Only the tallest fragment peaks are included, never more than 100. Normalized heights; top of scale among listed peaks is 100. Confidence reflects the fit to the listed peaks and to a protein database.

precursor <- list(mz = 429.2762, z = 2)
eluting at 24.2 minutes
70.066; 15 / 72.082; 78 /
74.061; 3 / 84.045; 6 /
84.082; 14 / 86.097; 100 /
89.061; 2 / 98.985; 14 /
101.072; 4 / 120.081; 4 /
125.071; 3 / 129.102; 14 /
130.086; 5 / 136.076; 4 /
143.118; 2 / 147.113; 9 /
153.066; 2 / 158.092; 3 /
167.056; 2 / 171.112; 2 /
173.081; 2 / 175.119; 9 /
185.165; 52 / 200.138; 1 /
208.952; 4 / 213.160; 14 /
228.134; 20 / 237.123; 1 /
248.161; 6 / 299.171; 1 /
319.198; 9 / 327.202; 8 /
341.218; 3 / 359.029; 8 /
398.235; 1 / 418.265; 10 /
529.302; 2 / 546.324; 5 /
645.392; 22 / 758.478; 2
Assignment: VIVQVATK
Est. probability: 99%
Modified residues: none
Theoretical neutral mass: 856.5382 Da
Precursor mass error: -0.4 ppm
Share of listed intensity explained: 84%
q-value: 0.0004
Source protein: Clathrin heavy chain (LMXM_36_1630, E9AST4)
Peaks accounted for: 72.082: imm. V, 74.061: imm. T, 84.045: imm. Q-NH3, 84.082: imm. K-NH3, 86.097: imm. L/I, 101.072: imm. Q, 129.102: y1-H2O, 130.086: y1-NH3, 143.118: int. VA-CO, 147.113: y1, 171.112: int. VA, 185.165: a2, 200.138: int. VQ-CO, 213.160: b2, 228.134: int. VQ, 248.161: y2, 299.171: int. QVA, 319.198: y3, 327.202: int. VQV, 341.218: int. IVQ, 418.265: y4, 529.302: y5-NH3, 546.324: y5, 645.392: y6, 758.478: y7

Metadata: The specimen is from Leishmania mexicana MHOM/GT/2001/U1103. The study defines the protein composition of the Leishmania mexicana promastigote flagellum. Promastigotes were deflagellated by calcium shock and mechanical shearing; isolated flagella and deflagellated cell bodies were each split into detergent-soluble and detergent-insoluble fractions, and the four fractions were compared by label-free spectral index quantitation (SINQ) to find proteins enriched in each. The sample: run type: fraction series; time: promastigote stage; material: deflagellated cell bodies; extract: detergent-soluble (1% octylglucoside supernatant); fraction: gel slice 3. The peptides come from proteins digested with trypsin. MS used: Q Exactive.